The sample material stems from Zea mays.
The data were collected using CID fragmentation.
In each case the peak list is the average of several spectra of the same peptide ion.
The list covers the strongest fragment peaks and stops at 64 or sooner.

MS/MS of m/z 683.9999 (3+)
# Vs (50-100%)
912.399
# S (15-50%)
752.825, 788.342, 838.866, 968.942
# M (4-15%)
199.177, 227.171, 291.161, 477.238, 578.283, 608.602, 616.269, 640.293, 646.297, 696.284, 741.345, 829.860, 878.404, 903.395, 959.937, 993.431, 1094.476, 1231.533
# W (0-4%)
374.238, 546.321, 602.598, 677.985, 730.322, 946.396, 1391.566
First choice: ILFTALC[Carbamidomethyl]HTDHYTWSGK [near certain]
Formula: C94H136N24O26S
Share of listed intensity explained: 96%
Backbone bonds with an ion: 14 of 16
Protein's organism: Zea mays
Order taken from the database: S15-K17
Assignments:
a2	199.177
b2	227.171
y3	291.161
b3	374.238
y4	477.238
b5	546.321
y5	578.283
y15+++	608.602
y10++	616.269
y16+++	646.297
parent-H2O+++	677.985
y11++	696.284
y6	741.345
y12++	752.825
y13++	788.342
y14-H2O++	829.860
y14++	838.866
y7	878.404
y15-H2O++	903.395
y15++	912.399
y16-H2O++	959.937
y16++	968.942
y8	993.431
y9	1094.476
y10	1231.533
y11	1391.566